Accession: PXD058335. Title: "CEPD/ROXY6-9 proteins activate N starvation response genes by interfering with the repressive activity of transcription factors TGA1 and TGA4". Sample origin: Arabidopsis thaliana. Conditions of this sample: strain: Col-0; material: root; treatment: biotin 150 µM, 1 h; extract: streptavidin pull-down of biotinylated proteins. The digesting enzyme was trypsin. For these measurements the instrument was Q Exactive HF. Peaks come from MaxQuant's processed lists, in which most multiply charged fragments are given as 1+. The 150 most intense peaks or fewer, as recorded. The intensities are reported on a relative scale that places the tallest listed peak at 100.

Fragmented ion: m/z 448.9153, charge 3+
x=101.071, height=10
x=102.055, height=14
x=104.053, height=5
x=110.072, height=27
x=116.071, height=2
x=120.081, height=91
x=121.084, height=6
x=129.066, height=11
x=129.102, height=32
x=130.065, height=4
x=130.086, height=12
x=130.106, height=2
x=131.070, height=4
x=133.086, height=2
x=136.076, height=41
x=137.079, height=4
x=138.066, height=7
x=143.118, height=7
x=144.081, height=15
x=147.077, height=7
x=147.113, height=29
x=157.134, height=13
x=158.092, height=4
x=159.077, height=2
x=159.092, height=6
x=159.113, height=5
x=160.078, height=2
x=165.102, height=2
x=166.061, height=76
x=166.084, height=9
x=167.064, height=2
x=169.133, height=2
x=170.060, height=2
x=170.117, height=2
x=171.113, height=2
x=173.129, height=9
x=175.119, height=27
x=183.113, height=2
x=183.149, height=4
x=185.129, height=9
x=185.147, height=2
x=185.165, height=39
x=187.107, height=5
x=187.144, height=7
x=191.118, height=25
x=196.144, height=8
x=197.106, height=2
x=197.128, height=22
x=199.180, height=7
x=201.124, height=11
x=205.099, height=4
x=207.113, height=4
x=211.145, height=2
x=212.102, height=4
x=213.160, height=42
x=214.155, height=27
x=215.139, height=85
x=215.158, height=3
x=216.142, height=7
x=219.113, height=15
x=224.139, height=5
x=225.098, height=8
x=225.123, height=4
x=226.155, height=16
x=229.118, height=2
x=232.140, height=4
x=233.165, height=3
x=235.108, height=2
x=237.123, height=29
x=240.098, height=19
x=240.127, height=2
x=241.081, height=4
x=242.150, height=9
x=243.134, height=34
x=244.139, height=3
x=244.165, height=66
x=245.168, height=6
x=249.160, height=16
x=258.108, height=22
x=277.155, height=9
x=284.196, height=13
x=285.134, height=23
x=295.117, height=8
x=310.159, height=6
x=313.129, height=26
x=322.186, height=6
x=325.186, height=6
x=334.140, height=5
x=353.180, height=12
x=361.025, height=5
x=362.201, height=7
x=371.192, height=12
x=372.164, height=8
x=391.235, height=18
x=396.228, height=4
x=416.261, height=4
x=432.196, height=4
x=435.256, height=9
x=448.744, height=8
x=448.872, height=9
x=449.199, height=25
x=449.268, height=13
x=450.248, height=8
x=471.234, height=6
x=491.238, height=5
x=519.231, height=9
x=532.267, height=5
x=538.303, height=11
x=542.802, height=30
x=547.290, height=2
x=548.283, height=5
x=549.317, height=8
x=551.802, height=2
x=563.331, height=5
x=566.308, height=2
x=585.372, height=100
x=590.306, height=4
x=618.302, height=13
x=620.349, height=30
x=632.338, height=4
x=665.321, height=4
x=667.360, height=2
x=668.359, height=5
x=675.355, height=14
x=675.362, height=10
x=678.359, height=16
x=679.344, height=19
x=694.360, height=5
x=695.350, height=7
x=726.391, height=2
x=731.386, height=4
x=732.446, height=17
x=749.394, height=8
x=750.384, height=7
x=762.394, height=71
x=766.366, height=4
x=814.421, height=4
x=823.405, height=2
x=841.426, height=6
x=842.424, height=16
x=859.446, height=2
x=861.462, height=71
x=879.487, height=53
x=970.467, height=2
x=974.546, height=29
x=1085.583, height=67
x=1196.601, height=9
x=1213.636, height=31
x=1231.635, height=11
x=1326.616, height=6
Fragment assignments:
101.07	immonium Q
102.06	immonium E
110.07	immonium H
120.08	immonium F
121.08	immonium F M+1
129.10	y1-H2O
130.09	y1-NH3
130.11	y1-H2O M+1
147.11	y1
215.14	a2
216.14	a2 M+1
225.12	b2-H2O
226.16	y2-H2O
243.13	b2
244.14	b2 M+1
244.17	y2
245.17	y2 M+1
353.18	b3-H2O
371.19	b3
372.16	int SHF
391.24	y3
471.23	int VSHF
519.23	int SHFF
538.30	y4
542.80	y9-H2O^2
551.80	y9^2
675.36	y5
762.39	y6
861.46	y7
974.55	y8
1085.58	y9-NH3
1213.64	y10-H2O
Candidate sequences:
1. LEQIVSHFFPK - 99%
Modified residues: none | Formula: C65H97N15O16 | Mass error: +0.2 ppm | Bonds covered: 9 of 10